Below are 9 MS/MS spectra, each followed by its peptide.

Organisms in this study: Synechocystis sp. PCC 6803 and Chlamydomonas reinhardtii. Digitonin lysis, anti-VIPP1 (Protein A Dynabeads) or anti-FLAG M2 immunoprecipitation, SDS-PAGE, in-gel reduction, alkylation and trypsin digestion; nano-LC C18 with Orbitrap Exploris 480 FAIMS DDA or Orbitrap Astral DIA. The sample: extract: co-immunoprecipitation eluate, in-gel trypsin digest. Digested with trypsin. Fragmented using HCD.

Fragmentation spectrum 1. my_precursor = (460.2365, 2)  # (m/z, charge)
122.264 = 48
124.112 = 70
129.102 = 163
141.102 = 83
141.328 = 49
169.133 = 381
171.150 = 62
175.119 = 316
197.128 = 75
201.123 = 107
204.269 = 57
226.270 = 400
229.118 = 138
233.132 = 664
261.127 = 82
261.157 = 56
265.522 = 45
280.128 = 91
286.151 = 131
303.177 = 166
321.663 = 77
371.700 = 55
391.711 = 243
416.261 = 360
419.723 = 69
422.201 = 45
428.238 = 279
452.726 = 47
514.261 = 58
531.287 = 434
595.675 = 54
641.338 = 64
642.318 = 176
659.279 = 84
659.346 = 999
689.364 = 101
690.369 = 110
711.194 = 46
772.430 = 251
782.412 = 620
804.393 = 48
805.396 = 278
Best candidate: M[Oxidation]LQDIQR, confident, 99%
Molecular formula: C37H66N12O13S
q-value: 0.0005
Fragment ions:
y1: 175.119
y2: 303.177
y3: 416.261
y4: 531.287
y5: 659.346
y6: 772.430
b2: 261.127
y2-NH3: 286.151
y4-NH3: 514.261
y5-H2O: 641.338
y5-NH3: 642.318
y5-NH3++: 321.663
b2-CH4SO: 197.128
a2: 233.132
precursor-CH4SO++: 428.238
internal DI-CO: 201.123
internal DI: 229.118

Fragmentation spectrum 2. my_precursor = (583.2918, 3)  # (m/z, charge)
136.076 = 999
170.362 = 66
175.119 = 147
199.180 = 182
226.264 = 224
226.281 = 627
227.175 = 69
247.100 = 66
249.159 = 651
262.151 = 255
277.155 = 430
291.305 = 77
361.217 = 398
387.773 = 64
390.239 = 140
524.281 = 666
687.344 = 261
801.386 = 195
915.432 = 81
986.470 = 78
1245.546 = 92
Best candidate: YIILGSDANNYYVSR, confident, 99%
Molecular formula: C79H118N20O25
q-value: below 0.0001
Fragment ions:
y1: 175.119
y2: 262.151
y3: 361.217
y4: 524.281
y5: 687.344
y6: 801.386
y7: 915.432
y8: 986.470
y11: 1245.546
b2: 277.155
b3: 390.239
a2: 249.159
internal II-CO: 199.180
internal II: 227.175
Imm-Y: 136.076

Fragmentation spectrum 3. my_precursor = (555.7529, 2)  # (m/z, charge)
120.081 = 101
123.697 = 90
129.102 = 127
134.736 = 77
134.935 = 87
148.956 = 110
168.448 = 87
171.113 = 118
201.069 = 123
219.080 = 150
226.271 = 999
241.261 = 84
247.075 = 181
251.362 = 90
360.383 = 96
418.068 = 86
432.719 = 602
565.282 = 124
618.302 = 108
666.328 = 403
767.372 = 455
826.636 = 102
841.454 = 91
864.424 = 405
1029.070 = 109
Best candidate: MDPTTSETTK, fairly confident, 90%
Molecular formula: C44H75N11O20S
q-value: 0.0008
Fragment ions:
y5: 565.282
y6: 666.328
y7: 767.372
y8: 864.424
y8++: 432.719
b2: 247.075
y1-H2O: 129.102
a2: 219.080

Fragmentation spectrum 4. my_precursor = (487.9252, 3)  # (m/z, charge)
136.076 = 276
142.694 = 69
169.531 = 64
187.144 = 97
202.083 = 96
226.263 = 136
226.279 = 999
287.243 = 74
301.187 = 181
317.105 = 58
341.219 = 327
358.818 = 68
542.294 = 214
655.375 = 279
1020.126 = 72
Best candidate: TLNSDYILSNPPK, fairly confident, 90%
Molecular formula: C65H104N16O22
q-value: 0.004
Fragment ions:
y3: 341.219
y5: 542.294
y6: 655.375
a2: 187.144
a3: 301.187
internal NS: 202.083
Imm-Y: 136.076

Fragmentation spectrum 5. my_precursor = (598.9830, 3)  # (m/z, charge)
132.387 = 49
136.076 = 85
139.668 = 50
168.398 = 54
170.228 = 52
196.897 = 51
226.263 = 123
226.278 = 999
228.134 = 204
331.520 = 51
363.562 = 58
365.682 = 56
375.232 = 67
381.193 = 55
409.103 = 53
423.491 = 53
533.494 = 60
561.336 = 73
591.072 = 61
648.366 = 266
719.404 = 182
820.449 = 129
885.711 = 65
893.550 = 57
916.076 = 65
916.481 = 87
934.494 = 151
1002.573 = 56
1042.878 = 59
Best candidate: VQAGGAYTLNTASSVTVR, fairly confident, 90%
Molecular formula: C76H127N23O27
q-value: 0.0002
Fragment ions:
y3: 375.232
y5: 561.336
y6: 648.366
y7: 719.404
y8: 820.449
y9: 934.494
b2: 228.134
y9-H2O: 916.481
Imm-Y: 136.076

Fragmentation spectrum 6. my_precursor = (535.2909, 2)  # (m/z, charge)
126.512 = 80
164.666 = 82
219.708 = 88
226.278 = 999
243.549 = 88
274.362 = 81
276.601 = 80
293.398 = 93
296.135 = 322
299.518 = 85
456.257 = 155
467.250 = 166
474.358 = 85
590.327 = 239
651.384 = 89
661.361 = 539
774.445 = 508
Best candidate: TGHLASTNLR, fairly confident, 90%
Molecular formula: C44H76N16O15
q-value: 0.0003
Fragment ions:
y5: 590.327
y6: 661.361
y7: 774.445
y8++: 456.257
b3: 296.135

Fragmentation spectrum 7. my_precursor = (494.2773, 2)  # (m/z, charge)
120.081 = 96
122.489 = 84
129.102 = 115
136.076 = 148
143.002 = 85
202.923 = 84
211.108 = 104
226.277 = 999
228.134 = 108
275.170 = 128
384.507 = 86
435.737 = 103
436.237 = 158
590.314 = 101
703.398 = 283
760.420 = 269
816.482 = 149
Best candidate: VQGLSEVAGK, fairly confident, 90%
Molecular formula: C42H74N12O15
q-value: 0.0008
Fragment ions:
y3: 275.170
y6: 590.314
y7: 703.398
y8: 760.420
b2: 228.134
y1-H2O: 129.102
y9-H2O++: 435.737
b2-NH3: 211.108

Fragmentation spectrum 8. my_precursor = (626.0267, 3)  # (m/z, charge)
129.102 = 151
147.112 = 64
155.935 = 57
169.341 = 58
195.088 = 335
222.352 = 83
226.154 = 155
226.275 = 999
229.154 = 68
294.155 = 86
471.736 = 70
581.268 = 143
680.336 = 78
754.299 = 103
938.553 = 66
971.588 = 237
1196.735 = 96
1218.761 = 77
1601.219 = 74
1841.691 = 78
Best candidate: GHVTADVPKPGTPIFIVK, fairly confident, 90%
Molecular formula: C88H142N22O23
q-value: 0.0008
Fragment ions:
y1: 147.112
y9: 971.588
y11: 1196.735
b2: 195.088
b3: 294.155
b6: 581.268
b7: 680.336
y1-H2O: 129.102
y2-NH3: 229.154

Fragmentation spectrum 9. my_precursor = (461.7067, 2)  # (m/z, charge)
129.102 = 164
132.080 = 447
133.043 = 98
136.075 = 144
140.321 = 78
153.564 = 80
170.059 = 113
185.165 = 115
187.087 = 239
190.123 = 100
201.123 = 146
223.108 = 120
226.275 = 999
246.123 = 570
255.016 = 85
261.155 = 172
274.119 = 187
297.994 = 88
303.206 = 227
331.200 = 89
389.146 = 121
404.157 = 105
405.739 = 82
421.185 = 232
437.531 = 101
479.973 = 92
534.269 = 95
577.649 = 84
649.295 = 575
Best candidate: SWDIC[Carbamidomethyl]NK, confident, 99%
Molecular formula: C39H59N11O13S
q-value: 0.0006
Fragment ions:
y2: 261.155
y3: 421.185
y4: 534.269
y5: 649.295
b2: 274.119
b3: 389.146
y1-H2O: 129.102
y3-NH3: 404.157
a2: 246.123
Imm-C(cam): 133.043